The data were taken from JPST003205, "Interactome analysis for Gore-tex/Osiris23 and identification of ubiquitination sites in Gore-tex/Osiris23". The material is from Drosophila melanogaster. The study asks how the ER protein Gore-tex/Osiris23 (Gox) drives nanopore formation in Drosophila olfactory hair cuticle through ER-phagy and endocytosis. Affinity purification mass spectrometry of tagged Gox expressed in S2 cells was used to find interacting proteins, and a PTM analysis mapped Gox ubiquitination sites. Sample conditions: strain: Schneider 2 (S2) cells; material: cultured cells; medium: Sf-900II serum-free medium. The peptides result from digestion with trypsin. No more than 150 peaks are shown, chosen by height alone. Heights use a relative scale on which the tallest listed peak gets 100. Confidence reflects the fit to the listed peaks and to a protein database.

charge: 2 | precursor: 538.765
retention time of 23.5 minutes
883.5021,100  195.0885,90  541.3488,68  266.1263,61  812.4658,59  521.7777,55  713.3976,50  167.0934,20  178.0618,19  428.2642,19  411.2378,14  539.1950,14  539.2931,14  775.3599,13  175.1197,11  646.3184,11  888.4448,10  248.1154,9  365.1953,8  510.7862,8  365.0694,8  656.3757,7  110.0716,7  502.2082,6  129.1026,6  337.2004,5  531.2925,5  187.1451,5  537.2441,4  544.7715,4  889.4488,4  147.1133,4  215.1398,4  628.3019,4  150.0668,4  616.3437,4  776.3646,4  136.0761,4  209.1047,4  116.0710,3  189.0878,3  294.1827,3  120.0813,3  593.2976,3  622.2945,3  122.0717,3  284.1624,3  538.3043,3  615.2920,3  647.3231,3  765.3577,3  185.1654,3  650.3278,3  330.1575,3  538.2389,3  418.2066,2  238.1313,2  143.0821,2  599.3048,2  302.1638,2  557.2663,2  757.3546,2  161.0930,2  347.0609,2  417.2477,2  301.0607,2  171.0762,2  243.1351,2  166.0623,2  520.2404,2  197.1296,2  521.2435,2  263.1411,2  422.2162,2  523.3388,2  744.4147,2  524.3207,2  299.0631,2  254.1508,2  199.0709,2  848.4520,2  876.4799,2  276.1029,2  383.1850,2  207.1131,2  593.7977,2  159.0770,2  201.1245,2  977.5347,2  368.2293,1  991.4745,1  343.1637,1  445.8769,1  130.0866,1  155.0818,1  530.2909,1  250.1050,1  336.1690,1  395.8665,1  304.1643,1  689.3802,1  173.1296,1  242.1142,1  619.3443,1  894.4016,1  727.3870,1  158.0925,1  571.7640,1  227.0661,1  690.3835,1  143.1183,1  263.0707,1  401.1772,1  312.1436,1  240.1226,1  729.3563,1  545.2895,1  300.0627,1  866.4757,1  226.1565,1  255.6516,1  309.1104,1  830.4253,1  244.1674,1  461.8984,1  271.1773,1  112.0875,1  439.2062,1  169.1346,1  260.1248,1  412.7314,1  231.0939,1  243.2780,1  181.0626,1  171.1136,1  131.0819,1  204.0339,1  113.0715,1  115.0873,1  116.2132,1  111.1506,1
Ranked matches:
  STLEDLNER (probable)
PTMs: none; Share of listed intensity explained: 9%; Backbone bonds with an ion: 7 of 8; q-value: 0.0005
Ion assignments: y1 175.1197 | y2 304.1643 | y3 418.2066 | y4 531.2925 | y5 646.3184 | y6 775.3599 | y7 888.4448 | b2 189.0878 | y1-NH3 158.0925 | y3-NH3 401.1772 | y5-H2O 628.3019 | y6-H2O 757.3546 | b2-H2O 171.0762 | b3-H2O 284.1624 | a2 161.0930 | imm. R-NH3 112.0875 | y5 iso1 647.3231 | y6 iso1 776.3646 | y7 iso1 889.4488